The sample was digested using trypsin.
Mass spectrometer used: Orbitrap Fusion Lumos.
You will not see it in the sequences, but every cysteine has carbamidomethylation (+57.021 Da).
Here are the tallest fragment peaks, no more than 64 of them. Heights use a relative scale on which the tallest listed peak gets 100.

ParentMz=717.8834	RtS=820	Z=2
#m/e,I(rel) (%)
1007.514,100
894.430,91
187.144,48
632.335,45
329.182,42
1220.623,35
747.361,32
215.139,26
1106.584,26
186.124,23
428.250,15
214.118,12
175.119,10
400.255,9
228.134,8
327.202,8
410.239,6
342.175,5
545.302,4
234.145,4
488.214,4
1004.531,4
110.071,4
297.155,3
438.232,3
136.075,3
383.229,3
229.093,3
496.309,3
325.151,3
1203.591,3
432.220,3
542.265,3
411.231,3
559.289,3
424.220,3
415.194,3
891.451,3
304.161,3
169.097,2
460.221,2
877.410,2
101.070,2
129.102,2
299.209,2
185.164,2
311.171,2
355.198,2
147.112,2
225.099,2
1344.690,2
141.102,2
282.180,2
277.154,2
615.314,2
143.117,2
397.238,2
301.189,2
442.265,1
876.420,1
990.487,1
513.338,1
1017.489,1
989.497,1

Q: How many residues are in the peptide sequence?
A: Residue count: 12.

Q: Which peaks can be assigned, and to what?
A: 175.119 [y1 +R]; 304.161 [y2 +E]; 432.220 [y3 +Q]; 545.302 [y4 +L]; 632.335 [y5 +S]; 747.361 [y6 +D]; 894.430 [y7 +F]; 1007.514 [y8 +L]; 1106.584 [y9 +V]; 1220.623 [y10 +N]; 215.139 [b2 +TL]; 329.182 [b3 +N]; 428.250 [b4 +V]; 415.194 [y3-17]; 615.314 [y5-17]; 876.420 [y7-18]; 877.410 [y7-17]; 989.497 [y8-18]; 990.487 [y8-17]; 1203.591 [y10-17]; 311.171 [b3-18]; 410.239 [b4-18]; 187.144 [a2]; 301.189 [a3]; 400.255 [a4]; 186.124 [NV-28 internal]; 214.118 [NV internal]; 228.134 [LN internal]; 327.202 [LNV internal]; 101.070 [immonium Q]

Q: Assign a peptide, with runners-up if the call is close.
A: TLNVLFDSLQER
Match probability: 0.99

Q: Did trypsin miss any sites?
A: No.

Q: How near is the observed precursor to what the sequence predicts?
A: Using the theoretical m/z of 717.8830, one obtains an error of +0.6 ppm.

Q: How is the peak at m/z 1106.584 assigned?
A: m/z 1106.584 represents y9, namely the last 9 residues (VLFDSLQER), charge 1+.

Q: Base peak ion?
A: Peak at m/z 1007.514, assigned y8: the last 8 residues (LFDSLQER), charge 1+.